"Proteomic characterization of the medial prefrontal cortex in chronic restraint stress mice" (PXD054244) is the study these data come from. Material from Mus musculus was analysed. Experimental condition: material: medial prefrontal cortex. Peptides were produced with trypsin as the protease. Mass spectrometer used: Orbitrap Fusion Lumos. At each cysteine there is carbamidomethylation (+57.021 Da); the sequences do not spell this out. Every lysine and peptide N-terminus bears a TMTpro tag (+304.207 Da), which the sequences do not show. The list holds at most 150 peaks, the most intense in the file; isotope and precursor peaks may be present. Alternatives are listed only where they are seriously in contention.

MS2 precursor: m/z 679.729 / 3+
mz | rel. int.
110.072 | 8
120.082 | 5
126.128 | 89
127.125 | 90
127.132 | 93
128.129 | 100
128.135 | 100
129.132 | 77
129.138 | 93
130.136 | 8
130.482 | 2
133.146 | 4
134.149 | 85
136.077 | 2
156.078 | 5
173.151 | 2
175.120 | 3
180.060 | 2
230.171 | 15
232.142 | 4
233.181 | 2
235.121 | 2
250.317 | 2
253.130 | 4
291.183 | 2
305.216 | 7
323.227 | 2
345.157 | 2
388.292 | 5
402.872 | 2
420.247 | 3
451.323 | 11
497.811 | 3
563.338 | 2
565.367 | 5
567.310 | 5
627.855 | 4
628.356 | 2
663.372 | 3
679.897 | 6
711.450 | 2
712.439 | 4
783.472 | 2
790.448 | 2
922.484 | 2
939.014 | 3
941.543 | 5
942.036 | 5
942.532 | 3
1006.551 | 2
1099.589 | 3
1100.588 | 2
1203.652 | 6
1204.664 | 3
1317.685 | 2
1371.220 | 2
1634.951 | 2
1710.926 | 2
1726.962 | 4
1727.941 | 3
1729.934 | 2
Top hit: KQEMEAFNK
Est. probability: 99%
Monoisotopic mass: 2036.1546 Da | Explained intensity: 85% | Backbone bonds with an ion: 6 of 8 | Protein: Spectrin beta chain (Sptbn2, Q68FG2) | Order not fixed by the main ion series: K1-E3
What each peak is:
m/z 120.082: immonium F
m/z 126.128: reporter
m/z 127.125: reporter
m/z 127.132: reporter
m/z 128.129: reporter
m/z 128.135: reporter
m/z 129.132: reporter
m/z 129.138: reporter
m/z 130.136: reporter
m/z 133.146: reporter
m/z 134.149: reporter
m/z 305.216: tag ion
m/z 451.323: y1
m/z 497.811: b3(2+)
m/z 563.338: b4(2+)
m/z 565.367: y2
m/z 627.855: b5(2+)
m/z 628.356: b5(2+) 13C
m/z 663.372: b6(2+)
m/z 712.439: y3
m/z 783.472: y4